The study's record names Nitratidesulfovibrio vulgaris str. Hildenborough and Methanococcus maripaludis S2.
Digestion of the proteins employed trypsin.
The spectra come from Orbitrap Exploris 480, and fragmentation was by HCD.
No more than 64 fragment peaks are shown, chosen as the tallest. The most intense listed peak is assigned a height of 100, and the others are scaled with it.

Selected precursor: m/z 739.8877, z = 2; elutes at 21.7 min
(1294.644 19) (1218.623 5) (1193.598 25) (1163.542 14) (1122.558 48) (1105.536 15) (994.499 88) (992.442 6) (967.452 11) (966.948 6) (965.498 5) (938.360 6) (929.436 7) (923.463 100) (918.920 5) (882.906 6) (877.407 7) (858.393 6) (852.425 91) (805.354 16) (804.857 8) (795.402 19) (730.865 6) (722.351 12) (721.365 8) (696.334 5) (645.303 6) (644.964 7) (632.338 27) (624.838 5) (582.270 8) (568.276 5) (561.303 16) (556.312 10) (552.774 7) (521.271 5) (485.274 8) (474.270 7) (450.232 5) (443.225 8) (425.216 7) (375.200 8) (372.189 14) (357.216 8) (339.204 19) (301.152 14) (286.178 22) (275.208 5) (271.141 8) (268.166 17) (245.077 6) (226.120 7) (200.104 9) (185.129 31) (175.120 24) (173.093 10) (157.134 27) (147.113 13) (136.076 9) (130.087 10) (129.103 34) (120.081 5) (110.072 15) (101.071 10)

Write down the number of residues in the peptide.
Residue count: 15.

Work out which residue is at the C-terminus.
Arginine (R).

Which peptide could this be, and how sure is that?
1) AITAQAAGYASVAER (confidence 0.99)

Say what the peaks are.
923.46 [y(9)]; 852.43 [y(8)]; 994.50 [y(10)]; 1122.56 [y(11)]; 185.13 [b(2)]; 157.13 [a(2)]; 632.34 [y(6)]; 1193.60 [y(12)]; 175.12 [y(1)]; 286.18 [b(3)]; 1294.64 [y(13)]; 339.20 [b(4)-H2O]; 795.40 [y(7)]; 268.17 [b(3)-H2O]; 561.30 [y(5)]; 1105.54 [y(11)-NH3]; 301.15 [internal-TAQ]; 372.19 [internal-TAQA]; 173.09 [internal-TA]; 101.07 [imm. Q]; 556.31 [b(6)]; 200.10 [internal-AQ]; 136.08 [imm. Y]; 357.22 [b(4)]; 271.14 [internal-AQA]; 375.20 [y(3)]; 485.27 [b(5)]; 552.77 [y(11)-H2O^2+]; 474.27 [y(4)]

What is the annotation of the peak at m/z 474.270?
Peak at m/z 474.270, assigned y(4): the last 4 residues (VAER), charge 1+.

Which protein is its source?
histidine kinase (DVU_0755, Q72E24, Nitratidesulfovibrio vulgaris), residues 10 to 24.

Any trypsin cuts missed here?
No, none.

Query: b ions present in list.
b2, b3, b4, b5 and b6.